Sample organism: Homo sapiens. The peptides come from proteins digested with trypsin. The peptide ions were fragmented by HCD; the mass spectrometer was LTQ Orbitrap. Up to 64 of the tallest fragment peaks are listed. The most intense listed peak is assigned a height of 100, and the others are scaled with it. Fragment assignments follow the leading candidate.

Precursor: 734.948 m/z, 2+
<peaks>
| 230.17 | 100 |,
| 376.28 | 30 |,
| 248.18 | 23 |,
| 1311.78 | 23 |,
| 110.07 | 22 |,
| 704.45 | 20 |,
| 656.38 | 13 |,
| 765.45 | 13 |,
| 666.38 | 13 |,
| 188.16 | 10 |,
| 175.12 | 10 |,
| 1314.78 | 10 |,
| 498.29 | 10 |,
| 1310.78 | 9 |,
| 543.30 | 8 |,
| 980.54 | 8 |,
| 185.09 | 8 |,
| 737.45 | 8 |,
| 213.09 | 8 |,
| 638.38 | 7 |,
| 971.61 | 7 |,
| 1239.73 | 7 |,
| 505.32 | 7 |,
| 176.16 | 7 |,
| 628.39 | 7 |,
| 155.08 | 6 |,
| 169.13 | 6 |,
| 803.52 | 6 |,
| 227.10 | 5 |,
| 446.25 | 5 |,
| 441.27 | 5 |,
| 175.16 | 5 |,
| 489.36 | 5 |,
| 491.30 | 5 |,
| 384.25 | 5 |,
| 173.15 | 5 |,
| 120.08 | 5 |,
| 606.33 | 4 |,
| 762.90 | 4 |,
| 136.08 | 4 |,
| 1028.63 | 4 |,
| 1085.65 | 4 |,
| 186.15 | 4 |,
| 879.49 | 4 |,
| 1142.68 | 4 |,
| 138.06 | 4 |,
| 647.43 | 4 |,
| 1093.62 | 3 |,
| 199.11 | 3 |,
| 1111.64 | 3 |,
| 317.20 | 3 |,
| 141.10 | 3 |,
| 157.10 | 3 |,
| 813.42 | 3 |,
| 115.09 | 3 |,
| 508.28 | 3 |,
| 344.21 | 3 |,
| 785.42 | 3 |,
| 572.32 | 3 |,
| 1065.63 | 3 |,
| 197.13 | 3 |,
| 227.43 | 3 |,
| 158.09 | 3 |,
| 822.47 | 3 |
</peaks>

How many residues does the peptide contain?
Residues: 12.

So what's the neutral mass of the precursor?
Take the m/z, subtract 1.00728, multiply what remains by 2, and you get 1467.881 Da.

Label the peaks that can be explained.
ion	m/z
y(1) +K(tmt)	376.28
y(2) +L	489.36
y(4) +GT	647.43
y(5) +G	704.45
y(6) +V	803.52
y(8) +PA	971.61
y(9) +G	1028.63
y(10) +G	1085.65
y(11) +G	1142.68
b(2) +(tmt)-PG	384.25
b(3) +G	441.27
b(4) +G	498.29
b(6) +PA	666.38
b(7) +V	765.45
b(8) +G	822.47
b(9) +G	879.49
b(10) +T	980.54
b(11) +L	1093.62
a(6)	638.38
a(7)	737.45
a(11)	1065.63
intact tag	230.17

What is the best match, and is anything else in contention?
(tmt)-PGGGPAVGGTLK(tmt), probability 0.99

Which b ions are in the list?
b2, b3, b4, b6, b7, b8, b9, b10 and b11.

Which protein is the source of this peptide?
GTP-binding protein 2 (GTPBP2, Q9BX10), residues 15 to 26.

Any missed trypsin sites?
Missed cleavages: none.

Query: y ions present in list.
y1, y2, y4, y5, y6, y8, y9, y10 and y11.